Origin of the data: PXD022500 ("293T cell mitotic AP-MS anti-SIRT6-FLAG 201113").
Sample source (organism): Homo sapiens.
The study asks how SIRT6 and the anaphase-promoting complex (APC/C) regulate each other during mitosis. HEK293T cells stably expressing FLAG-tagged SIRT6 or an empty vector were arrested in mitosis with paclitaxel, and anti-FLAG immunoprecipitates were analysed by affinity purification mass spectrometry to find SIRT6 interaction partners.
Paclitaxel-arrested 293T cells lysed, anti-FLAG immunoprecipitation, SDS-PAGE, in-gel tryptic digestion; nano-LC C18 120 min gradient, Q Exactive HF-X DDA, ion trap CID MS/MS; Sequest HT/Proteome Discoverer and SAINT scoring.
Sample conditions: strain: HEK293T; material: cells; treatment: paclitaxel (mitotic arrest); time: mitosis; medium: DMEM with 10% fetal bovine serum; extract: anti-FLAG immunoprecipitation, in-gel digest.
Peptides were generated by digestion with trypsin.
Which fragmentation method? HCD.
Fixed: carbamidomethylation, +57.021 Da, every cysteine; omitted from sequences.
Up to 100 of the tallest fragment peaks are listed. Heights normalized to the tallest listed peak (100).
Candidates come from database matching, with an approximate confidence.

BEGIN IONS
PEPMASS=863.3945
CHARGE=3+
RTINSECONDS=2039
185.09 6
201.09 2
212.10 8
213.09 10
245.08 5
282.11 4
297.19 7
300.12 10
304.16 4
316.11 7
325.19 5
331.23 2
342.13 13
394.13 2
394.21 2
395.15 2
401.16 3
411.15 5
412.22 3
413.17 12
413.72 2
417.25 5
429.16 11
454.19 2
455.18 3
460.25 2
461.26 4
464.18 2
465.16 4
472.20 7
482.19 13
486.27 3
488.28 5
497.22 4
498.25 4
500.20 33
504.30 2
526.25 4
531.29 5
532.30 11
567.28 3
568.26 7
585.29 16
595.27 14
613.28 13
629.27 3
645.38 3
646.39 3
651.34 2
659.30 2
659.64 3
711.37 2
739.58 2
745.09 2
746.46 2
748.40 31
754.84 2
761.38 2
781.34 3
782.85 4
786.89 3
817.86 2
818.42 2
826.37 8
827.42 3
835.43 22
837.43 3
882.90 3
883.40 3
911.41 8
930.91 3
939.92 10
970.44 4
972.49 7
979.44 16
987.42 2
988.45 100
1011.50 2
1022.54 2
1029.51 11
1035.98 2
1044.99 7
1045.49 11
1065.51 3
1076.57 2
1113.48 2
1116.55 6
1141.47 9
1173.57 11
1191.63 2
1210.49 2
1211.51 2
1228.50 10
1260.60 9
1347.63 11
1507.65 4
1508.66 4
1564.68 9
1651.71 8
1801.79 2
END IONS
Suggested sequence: SPDEALPGGLSGCSSGSGHSPYALER
P(correct): 99%
Elemental formula: C107H166N32O41S; Calculated mass: 2587.1609 Da; Backbone bonds with an ion: 23 of 25; Protein's organism: Homo sapiens
Labelled peaks: [(304.16, "y2"), (417.25, "y3"), (488.28, "y4"), (651.34, "y5"), (748.40, "y6"), (835.43, "y7"), (972.49, "y8"), (1029.51, "y9"), (1116.55, "y10"), (1173.57, "y11"), (1260.60, "y12"), (1347.63, "y13"), (1507.65, "y14"), (1564.68, "y15"), (782.85, "y15^2"), (1651.71, "y16"), (826.37, "y16^2"), (882.90, "y17^2"), (911.41, "y18^2"), (939.92, "y19^2"), (988.45, "y20^2"), (1044.99, "y21^2"), (185.09, "b2"), (300.12, "b3"), (429.16, "b4"), (500.20, "b5"), (613.28, "b6"), (1011.50, "y9-H2O"), (930.91, "y19-H2O^2"), (979.44, "y20-H2O^2"), (1035.98, "y21-H2O^2"), (282.11, "b3-H2O"), (411.15, "b4-H2O"), (482.19, "b5-H2O"), (595.27, "b6-H2O"), (401.16, "a4"), (472.20, "a5"), (585.29, "a6"), (201.09, "int EA"), (212.10, "int PGG"), (213.09, "int PD"), (245.08, "int DE"), (316.11, "int DEA"), (325.19, "int LPGG"), (342.13, "int PDE"), (412.22, "int PGGLS"), (413.17, "int PDEA"), (526.25, "int PDEAL"), (883.40, "y17^2 13C"), (1045.49, "y21^2 13C"), (1508.66, "y14 13C")]